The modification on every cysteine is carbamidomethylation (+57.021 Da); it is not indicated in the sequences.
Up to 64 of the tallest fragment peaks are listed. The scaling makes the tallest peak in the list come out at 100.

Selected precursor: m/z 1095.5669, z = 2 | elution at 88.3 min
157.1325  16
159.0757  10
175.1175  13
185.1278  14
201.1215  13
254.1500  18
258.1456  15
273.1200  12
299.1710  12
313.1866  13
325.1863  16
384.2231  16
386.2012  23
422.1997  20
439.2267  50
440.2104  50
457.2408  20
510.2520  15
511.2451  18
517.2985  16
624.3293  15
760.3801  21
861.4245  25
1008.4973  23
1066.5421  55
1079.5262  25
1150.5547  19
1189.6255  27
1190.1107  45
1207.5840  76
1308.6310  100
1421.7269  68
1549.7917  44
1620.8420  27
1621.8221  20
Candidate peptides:
1. AISANLAQLTGAAFTNEQIEK (probable, 90%)
Mods: none; Share of listed intensity explained: 76%; Bond coverage: 13 of 20; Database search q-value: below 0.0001; Taxon: Phaeocystis antarctica; Measured neutral mass: 2189.119 Da; Order taken from the database: A1-I2, S3-N5, N16-E17, Q18-K21
Assigned peaks: 517.2985 (y4), 760.3801 (y6 +NE), 861.4245 (y7 +T), 1008.4973 (y8 +F), 1079.5262 (y9 +A), 1150.5547 (y10 +A), 1207.5840 (y11 +G), 1308.6310 (y12 +T), 1421.7269 (y13 +L), 1549.7917 (y14 +Q), 1620.8420 (y15 +A), 185.1278 (b2 +AI), 457.2408 (b5 +SAN), 258.1456 (y2-H2O), 254.1500 (b3-H2O), 325.1863 (b4-H2O), 439.2267 (b5-H2O), 440.2104 (b5-NH3), 624.3293 (b7-NH3), 157.1325 (a2), 159.0757 (int. SA), 201.1215 (int. IS), 273.1200 (int. SAN), 299.1710 (int. ANL), 313.1866 (int. LAQ), 386.2012 (int. ISAN)

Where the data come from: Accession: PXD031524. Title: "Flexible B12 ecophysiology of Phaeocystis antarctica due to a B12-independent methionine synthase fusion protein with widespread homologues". Sample source (organism): Phaeocystis antarctica. The digest was prepared with trypsin. The instrument was Q Exactive.